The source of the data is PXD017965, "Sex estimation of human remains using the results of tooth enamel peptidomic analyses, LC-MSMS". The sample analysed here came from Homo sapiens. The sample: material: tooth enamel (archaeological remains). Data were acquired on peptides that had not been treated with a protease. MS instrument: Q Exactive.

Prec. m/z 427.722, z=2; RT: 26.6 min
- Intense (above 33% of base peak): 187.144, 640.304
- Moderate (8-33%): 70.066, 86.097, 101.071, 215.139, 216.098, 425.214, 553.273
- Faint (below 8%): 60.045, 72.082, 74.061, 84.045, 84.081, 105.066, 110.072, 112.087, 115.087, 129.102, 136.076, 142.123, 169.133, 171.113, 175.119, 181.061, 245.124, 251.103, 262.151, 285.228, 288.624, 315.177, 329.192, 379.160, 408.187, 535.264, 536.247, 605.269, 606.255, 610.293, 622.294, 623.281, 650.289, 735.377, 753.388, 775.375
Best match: TLSQYSR (0.90)
PTMs: none | Molecular formula: C36H59N11O13 | Calculated mass: 853.4294 Da | Backbone bonds with an ion: 6 of 6 | Precursor neutral mass: 853.429 Da | Residues whose order the peaks leave open: none
Peak annotations:
m/z 60.05: imm(S)
m/z 74.06: a1
m/z 84.05: imm(Q-NH3)
m/z 86.10: imm(L/I)
m/z 101.07: imm(Q)
m/z 112.09: imm(R-NH3)
m/z 136.08: imm(Y)
m/z 175.12: y1
m/z 187.14: a2
m/z 215.14: b2
m/z 216.10: int(SQ)
m/z 245.12: y2-NH3
m/z 251.10: int(YS)
m/z 262.15: y2
m/z 379.16: int(SQY)
m/z 408.19: y3-NH3
m/z 425.21: y3
m/z 535.26: y4-H2O
m/z 536.25: y4-NH3
m/z 553.27: y4
m/z 622.29: y5-H2O
m/z 623.28: y5-NH3
m/z 640.30: y5
m/z 735.38: y6-H2O
m/z 753.39: y6